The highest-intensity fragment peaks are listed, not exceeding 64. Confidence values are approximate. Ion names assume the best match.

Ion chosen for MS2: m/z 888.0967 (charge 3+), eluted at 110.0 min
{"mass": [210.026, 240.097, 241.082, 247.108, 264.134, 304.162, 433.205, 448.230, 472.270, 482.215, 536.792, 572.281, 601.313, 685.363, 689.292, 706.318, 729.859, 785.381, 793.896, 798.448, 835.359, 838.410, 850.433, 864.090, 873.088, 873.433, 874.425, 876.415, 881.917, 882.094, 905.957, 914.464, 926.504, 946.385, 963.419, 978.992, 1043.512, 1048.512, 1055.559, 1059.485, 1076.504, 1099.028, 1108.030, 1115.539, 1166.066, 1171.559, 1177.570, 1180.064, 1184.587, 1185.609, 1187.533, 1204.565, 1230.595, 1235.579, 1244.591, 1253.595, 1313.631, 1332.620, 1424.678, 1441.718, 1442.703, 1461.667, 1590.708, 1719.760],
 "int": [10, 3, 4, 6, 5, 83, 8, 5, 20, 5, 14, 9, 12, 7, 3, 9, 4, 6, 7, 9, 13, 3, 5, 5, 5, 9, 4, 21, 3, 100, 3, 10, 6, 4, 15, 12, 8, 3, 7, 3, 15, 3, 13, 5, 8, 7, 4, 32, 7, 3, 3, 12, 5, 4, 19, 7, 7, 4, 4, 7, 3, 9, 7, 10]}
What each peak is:
264.134	a2
304.162	y2
433.205	y3
448.230	b3
472.270	y7^2
482.215	b7^2
536.792	y8^2
572.281	y4-17
601.313	y9^2
685.363	y5-17
689.292	b5-17
706.318	b5
729.859	y11^2
785.381	y12-17^2
793.896	y12^2
798.448	y6-17
835.359	b6
850.433	y13^2
882.094	prec-18^3
905.957	y14-17^2
914.464	y14^2
926.504	y7-17
946.385	b7-17
963.419	b7
978.992	y15^2
1043.512	y16^2
1048.512	a8
1055.559	y8-17
1059.485	b8-17
1076.504	b8
1099.028	y17-18^2
1108.030	y17^2
1115.539	b17^2
1171.559	b18-17^2
1177.570	y18-17^2
1180.064	b18^2
1184.587	y9-17
1187.533	b9-17
1204.565	b9
1235.579	b19-18^2
1244.591	b19^2
1313.631	y10-17
1332.620	b10
1461.667	b11
1590.708	b12
1719.760	b13
Leading candidate: QYREEEQLQQEEEQLLREER
P(correct): 0.99
Also possible: nothing close
Mods: none | Calculated monoisotopic mass: 2661.2631 Da | Explained intensity: 83% | Cleavages seen: 14 of 19 | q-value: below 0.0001 | Source protein: Trichohyalin (TCHH, Q07283) | Location: 929-948 | Organism: Homo sapiens

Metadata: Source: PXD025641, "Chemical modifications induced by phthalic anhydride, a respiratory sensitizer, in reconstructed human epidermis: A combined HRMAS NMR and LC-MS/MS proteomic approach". Sample from Homo sapiens. Experimental condition: material: reconstructed human epidermis; treatment: phthalic anhydride (13C). Digestion: trypsin. The instrument used was Q Exactive HF.